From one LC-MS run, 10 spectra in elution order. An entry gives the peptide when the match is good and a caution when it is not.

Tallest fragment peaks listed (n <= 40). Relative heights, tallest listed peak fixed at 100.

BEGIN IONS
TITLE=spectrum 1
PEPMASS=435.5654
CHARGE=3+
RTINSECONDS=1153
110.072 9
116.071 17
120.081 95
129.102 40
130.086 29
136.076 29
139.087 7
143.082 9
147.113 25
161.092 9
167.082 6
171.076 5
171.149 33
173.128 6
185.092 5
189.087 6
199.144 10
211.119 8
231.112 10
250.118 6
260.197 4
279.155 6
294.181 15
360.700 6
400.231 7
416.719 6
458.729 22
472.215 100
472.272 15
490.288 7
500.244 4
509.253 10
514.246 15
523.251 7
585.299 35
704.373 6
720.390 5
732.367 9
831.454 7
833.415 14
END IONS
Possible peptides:
1. ASRISGQDETIK (80%)
What each peak is:
129.102 → y1-H2O+
130.086 → y1-NH3+
147.113 → y1+
260.197 → y2+
472.272 → y4-H2O+
490.288 → y4+
514.246 → b10-H2O++
523.251 → b10++

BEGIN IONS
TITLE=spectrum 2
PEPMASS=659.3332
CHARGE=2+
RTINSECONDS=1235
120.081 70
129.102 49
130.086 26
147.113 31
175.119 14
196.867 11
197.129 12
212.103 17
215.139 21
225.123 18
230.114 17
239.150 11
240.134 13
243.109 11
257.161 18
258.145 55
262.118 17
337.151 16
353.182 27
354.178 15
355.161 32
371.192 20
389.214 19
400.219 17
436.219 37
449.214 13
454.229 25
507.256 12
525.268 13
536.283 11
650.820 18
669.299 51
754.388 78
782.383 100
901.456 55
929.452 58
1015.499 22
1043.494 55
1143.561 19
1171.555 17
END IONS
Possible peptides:
1. RYEYGIFNQK (99%)
Theoretical neutral mass: 1316.6513 Da
Backbone bonds with an ion: 6 of 9
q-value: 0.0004
Termini: one end was not made by the enzyme
What each peak is:
120.081 → F immonium
129.102 → y1-H2O+
130.086 → y1-NH3+
147.113 → y1+
243.109 → internal NQ
257.161 → y2-H2O+
258.145 → y2-NH3+
262.118 → internal FN
389.214 → y3+
449.214 → b3+
536.283 → y4+
650.820 → parent-NH3++
669.299 → b5+
754.388 → a6+
782.383 → b6+
901.456 → a7+
929.452 → b7+
1015.499 → a8+
1043.494 → b8+
1143.561 → a9+
1171.555 → b9+

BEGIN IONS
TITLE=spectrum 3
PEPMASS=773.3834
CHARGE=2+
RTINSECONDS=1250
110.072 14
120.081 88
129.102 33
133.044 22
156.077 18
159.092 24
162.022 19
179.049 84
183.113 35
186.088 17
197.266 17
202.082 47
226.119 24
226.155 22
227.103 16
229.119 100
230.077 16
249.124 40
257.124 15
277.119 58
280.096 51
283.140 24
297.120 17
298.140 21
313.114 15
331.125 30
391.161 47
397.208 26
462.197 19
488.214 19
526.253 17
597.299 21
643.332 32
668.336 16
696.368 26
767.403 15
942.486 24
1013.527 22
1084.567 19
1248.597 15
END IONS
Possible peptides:
1. FENAAAGNKPEAVEV (90%)
Theoretical neutral mass: 1544.7471 Da
Backbone bonds with an ion: 6 of 14
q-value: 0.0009
Termini: one end was not made by the enzyme
What each peak is:
120.081 → F immonium
229.119 → y2-H2O+
249.124 → a2+
257.124 → internal NAA
277.119 → b2+
298.140 → internal PEA
391.161 → b3+
397.208 → internal PEAV
462.197 → b4+
526.253 → internal PEAVE
643.332 → y6+
942.486 → y9+
1013.527 → y10+
1084.567 → y11+

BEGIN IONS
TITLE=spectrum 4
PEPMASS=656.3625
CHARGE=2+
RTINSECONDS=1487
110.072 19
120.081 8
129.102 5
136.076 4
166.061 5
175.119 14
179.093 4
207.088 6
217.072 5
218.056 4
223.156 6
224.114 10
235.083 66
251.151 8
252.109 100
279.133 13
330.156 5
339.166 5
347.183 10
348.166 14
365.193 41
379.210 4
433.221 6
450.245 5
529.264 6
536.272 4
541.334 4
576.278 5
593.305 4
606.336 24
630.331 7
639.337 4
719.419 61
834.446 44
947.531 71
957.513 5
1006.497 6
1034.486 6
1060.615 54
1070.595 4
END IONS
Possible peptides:
1. NHLIDIGVAGFR (99%)
Theoretical neutral mass: 1310.7095 Da
Backbone bonds with an ion: 8 of 11
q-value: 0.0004
Termini: one end was not made by the enzyme
What each peak is:
110.072 → H immonium
120.081 → F immonium
175.119 → y1+
223.156 → internal HL-CO
224.114 → a2+
235.083 → b2-NH3+
251.151 → internal HL
252.109 → b2+
347.183 → b3-H2O+
348.166 → b3-NH3+
365.193 → b3+
379.210 → y3+
433.221 → y4-NH3+
450.245 → y4+
576.278 → b5-NH3+
593.305 → b5+
606.336 → y6+
719.419 → y7+
834.446 → y8+
947.531 → y9+
1060.615 → y10+

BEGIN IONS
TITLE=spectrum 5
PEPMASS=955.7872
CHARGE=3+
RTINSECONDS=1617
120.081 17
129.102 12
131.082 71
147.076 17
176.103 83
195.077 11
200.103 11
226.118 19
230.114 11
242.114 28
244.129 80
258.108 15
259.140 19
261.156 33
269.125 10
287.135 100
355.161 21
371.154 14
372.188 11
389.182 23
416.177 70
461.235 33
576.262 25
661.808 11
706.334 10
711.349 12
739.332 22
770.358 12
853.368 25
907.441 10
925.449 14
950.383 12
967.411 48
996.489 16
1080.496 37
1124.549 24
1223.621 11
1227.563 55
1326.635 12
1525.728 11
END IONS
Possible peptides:
1. (+57.02)-TQEPTQQHFSVAQVFLNNYDAENK (75%)
What each peak is:
120.081 → F immonium
129.102 → y1-H2O+
131.082 → y2++
200.103 → internal AQ
230.114 → internal TQ
244.129 → y2-NH3+
258.108 → internal QE
259.140 → a2+
261.156 → y2+
269.125 → b2-H2O+
287.135 → b2+
355.161 → internal QEP
372.188 → y3-H2O+
416.177 → b3+
461.235 → y4+
576.262 → y5+
661.808 → b11-H2O++
706.334 → b12++
739.332 → y6+
770.358 → b13++
853.368 → y7+
950.383 → y8-NH3+
967.411 → y8+
1080.496 → y9+
1227.563 → y10+
1326.635 → y11+
1525.728 → y13+

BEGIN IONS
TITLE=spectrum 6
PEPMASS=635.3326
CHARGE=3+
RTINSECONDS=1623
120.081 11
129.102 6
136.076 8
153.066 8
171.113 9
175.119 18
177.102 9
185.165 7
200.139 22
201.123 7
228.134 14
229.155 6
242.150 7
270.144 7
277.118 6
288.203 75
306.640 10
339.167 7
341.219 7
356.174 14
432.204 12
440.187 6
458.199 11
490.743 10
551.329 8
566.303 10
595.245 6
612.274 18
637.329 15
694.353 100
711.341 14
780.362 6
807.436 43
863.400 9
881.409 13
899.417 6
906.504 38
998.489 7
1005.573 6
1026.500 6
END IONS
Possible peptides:
1. QSQNPGVSTVVLGAYDLR (99%)
Theoretical neutral mass: 1902.9799 Da
Backbone bonds with an ion: 10 of 17
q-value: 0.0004
Termini: one end was not made by the enzyme
What each peak is:
136.076 → Y immonium
171.113 → internal LG
175.119 → y1+
201.123 → internal TV
242.150 → internal LGA
288.203 → y2+
339.167 → y6-NH3++
341.219 → internal VLGA
440.187 → b4-H2O+
458.199 → b4+
595.245 → b6-NH3+
612.274 → b6+
637.329 → y5+
694.353 → y6+
711.341 → b7+
780.362 → b8-H2O+
807.436 → y7+
881.409 → b9-H2O+
899.417 → b9+
906.504 → y8+
998.489 → b10+
1005.573 → y9+

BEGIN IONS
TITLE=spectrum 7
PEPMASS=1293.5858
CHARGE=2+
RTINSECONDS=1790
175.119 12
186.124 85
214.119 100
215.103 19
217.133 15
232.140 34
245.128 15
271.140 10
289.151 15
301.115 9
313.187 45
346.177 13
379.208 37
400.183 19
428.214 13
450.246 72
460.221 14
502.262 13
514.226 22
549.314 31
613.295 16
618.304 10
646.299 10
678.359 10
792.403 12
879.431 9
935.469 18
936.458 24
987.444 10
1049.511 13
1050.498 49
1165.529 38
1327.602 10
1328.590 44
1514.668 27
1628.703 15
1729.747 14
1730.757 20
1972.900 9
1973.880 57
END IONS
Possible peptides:
1. NVVDGQPFTNWYDNGSNQ(+0.98)VAFGR (95%)
Theoretical neutral mass: 2585.1571 Da
Backbone bonds with an ion: 19 of 22
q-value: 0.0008
What each peak is:
175.119 → y1+
186.124 → a2+
214.119 → b2+
215.103 → internal VD
217.133 → internal PF-CO
232.140 → y2+
245.128 → internal PF
301.115 → internal DGQ
313.187 → b3+
346.177 → internal PFT
379.208 → y3+
400.183 → internal VDGQ
428.214 → b4+
450.246 → y4+
460.221 → internal PFTN
549.314 → y5+
613.295 → b6+
646.299 → internal PFTNW
678.359 → y6+
792.403 → y7+
879.431 → y8+
936.458 → y9+
987.444 → y17++
1050.498 → y10+
1165.529 → y11+
1328.590 → y12+
1514.668 → y13+
1628.703 → y14+
1729.747 → y15+
1730.757 → y15+ M+1
1973.880 → y17+

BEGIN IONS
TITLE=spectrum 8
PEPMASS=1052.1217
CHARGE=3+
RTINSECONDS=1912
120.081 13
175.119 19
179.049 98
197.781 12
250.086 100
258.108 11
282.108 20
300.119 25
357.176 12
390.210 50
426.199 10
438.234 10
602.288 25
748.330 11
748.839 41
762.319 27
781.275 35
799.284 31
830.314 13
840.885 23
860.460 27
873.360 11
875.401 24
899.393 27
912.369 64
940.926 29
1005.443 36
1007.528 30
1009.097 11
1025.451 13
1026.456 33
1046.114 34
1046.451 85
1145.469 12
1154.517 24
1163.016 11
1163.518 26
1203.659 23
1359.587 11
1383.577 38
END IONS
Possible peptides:
1. ESTVFEDLSDEAERDEYELLC(+57.02)PDNTR with a sodium ion in place of a proton (+21.982 Da) (unlocalised) (40%)
What each peak is:
120.081 → F immonium
175.119 → y1+
300.119 → b3-H2O+
390.210 → y3+
602.288 → y5+
762.319 → y6+
830.314 → b7+
840.885 → y13++
873.360 → b15++
875.401 → y7+
940.926 → y15++
1005.443 → y16++
1009.097 → y25+++
1046.114 → parent-H2O+++
1046.451 → parent-NH3+++
1145.469 → b10+
1154.517 → y19-NH3++
1163.016 → y19++
1163.518 → y19++ M+1

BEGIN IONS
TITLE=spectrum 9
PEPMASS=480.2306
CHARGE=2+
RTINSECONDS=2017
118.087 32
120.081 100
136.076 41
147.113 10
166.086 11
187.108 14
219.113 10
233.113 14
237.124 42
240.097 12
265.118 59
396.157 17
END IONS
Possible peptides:
1. TYMLAFDV (98%)
Theoretical neutral mass: 958.4470 Da
Backbone bonds with an ion: 4 of 7
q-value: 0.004
Termini: one end was not made by the enzyme
What each peak is:
118.087 → y1+
120.081 → F immonium
136.076 → Y immonium
219.113 → internal AF
233.113 → y2+
237.124 → a2+
265.118 → b2+
396.157 → b3+

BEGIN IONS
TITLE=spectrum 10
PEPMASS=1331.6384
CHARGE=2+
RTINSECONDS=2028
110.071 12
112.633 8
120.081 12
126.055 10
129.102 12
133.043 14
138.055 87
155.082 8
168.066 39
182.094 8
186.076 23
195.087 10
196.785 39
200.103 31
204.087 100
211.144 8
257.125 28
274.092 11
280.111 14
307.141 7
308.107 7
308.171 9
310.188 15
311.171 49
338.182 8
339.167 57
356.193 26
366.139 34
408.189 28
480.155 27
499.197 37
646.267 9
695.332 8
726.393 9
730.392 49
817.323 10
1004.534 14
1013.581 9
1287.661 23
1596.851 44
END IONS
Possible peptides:
1. QAGVC(+57.02)FGDSGSPLVC(+57.02)NGLIHGIASFV (90%)
Theoretical neutral mass: 2661.2679 Da
Backbone bonds with an ion: 7 of 25
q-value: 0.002
Termini: one end was not made by the enzyme
What each peak is:
110.071 → H immonium
120.081 → F immonium
133.043 → C(cam) immonium
182.094 → b2-H2O+
200.103 → b2+
257.125 → b3+
308.171 → internal IHG
338.182 → b4-H2O+
339.167 → b4-NH3+
356.193 → b4+
480.155 → internal C(+57.02)FGD
499.197 → b5-NH3+
646.267 → b6-NH3+
730.392 → y7+
817.323 → b8-H2O+
1013.581 → y10+
1287.661 → y12+
1596.851 → y15+

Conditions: The biological source of the sample is Homo sapiens. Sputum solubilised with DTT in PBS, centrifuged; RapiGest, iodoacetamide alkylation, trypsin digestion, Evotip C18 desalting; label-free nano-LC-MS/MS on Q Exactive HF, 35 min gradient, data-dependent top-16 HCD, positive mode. Sample conditions: material: sputum. Enzymatic digestion was performed using trypsin. Spectrometer: Q Exactive HF.